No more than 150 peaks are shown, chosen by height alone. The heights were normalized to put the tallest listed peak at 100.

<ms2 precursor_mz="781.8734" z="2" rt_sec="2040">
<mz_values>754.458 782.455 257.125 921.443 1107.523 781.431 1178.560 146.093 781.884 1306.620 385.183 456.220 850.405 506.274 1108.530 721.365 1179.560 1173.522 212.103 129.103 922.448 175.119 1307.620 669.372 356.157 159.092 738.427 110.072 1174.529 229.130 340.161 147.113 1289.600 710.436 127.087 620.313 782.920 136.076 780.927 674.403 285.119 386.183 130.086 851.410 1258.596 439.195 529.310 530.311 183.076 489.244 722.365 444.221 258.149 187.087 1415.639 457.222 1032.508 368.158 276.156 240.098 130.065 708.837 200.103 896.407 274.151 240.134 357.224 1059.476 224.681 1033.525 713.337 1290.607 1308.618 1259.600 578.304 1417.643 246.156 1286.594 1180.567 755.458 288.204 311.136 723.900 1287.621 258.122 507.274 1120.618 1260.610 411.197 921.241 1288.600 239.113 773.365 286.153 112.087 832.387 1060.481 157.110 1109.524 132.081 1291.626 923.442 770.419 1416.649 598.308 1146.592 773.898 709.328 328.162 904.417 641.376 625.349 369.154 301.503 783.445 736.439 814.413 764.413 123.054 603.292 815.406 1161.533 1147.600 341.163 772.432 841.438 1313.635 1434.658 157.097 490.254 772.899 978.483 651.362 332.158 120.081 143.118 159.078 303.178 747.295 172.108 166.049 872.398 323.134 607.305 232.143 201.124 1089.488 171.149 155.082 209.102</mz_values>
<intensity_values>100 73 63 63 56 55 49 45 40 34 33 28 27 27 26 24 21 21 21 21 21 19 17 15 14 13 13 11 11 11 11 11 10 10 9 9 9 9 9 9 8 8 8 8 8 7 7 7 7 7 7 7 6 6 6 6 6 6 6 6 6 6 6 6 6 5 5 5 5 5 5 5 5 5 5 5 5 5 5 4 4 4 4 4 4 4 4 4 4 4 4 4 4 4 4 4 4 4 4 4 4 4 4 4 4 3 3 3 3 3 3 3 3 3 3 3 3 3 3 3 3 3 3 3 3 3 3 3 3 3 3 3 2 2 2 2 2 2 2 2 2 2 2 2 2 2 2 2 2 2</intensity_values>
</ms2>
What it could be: {"[+57.0215]-AQQAWAETNPYAR": "65%", "something else": "35%"}
Neutral mass: 1561.732 Da
Assigned peaks: 112.087 [imm R-NH3], 136.076 [imm Y], 157.110 [y1-H2O+], 159.092 [imm W], 172.108 [internal QA-CO], 175.119 [y1+], 200.103 [internal QA], 212.103 [internal NP], 229.130 [a2+], 239.113 [b2-H2O+], 240.098 [b2-NH3+], 246.156 [y2+], 257.125 [b2+], 258.122 [internal AW], 328.162 [internal QQA], 332.158 [internal PYA], 368.158 [b3-NH3+], 385.183 [b3+], 386.183 [internal QAW], 439.195 [b4-NH3+], 456.220 [b4+], 457.222 [internal QAWA], 489.244 [y4-NH3+], 506.274 [y4+], 507.274 [y4+ isotope], 603.292 [y5-NH3+], 620.313 [y5+], 708.837 [y12-H2O++], 709.328 [y12-NH3++], 713.337 [b6+], 721.365 [y6+], 722.365 [y6+ isotope], 773.365 [precursor-NH3++], 850.405 [y7+], 851.410 [y7+ isotope], 904.417 [y8-NH3+], 921.443 [y8+], 922.448 [y8+ isotope], 1107.523 [y9+], 1108.530 [y9+ isotope], 1109.524 [y9+ 2nd isotope], 1161.533 [y10-NH3+], 1178.560 [y10+], 1179.560 [y10+ isotope], 1180.567 [y10+ 2nd isotope], 1288.600 [y11-H2O+], 1289.600 [y11-NH3+], 1290.607 [y11-NH3+ isotope], 1306.620 [y11+], 1307.620 [y11+ isotope], 1308.618 [y11+ 2nd isotope], 1417.643 [y12-NH3+]

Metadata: The material is from Streptomyces peucetius subsp. caesius. Digestion: trypsin. Mass spectrometer: Q Exactive HF. Fragmentation method: HCD.